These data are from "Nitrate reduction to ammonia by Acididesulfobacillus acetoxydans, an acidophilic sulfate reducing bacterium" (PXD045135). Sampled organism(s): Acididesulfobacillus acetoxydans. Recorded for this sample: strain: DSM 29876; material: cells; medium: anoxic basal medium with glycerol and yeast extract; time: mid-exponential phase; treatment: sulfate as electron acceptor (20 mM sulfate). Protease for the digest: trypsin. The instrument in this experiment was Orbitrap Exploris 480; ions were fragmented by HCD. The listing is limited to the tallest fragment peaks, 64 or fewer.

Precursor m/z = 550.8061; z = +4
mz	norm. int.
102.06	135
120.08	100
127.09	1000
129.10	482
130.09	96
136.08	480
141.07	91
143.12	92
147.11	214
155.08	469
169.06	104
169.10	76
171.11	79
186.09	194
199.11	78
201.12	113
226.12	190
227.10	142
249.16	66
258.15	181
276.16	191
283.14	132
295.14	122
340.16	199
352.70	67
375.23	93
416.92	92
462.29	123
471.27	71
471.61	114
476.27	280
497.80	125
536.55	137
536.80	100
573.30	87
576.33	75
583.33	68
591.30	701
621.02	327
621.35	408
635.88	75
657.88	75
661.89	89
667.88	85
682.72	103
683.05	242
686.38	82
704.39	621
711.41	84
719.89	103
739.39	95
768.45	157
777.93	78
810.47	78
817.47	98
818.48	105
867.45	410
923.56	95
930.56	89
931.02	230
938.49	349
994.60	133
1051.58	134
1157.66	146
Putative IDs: {"GPANPEVKEKVLAYLDTVEK": 0.99}
PTMs: none; Monoisotopic mass: 2199.1787 Da; Share of listed intensity explained: 76%; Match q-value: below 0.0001; Residues the ladder does not order: P5-V7, K8-V11
Peak identities:
- a2, 127.09
- y5, 591.30
- y6, 704.39
- y1-H2O, 129.10
- Imm-Y, 136.08
- b2, 155.08
- y7, 867.45
- y16+++ iso1, 621.35
- y8, 938.49
- y16+++, 621.02
- y4, 476.27
- y18+++ iso1, 683.05
- y16++, 931.02
- y1, 147.11
- b4, 340.16
- AN internal, 186.09
- y2, 276.16
- b3, 226.12
- y2-H2O, 258.15
- y13++, 768.45
- PE internal, 227.10
- y19++++, 536.55
- Imm-E, 102.06
- y9, 1051.58
- PAN internal, 283.14
- TV internal, 201.12
- y18+++, 682.72
- y19++++ iso1, 536.80
- y1-NH3, 130.09
- y3, 375.23
- PEVKEK internal, 711.41
- y6-H2O, 686.38
- PE-CO internal, 199.11
- PA internal, 169.10
- y6++, 352.70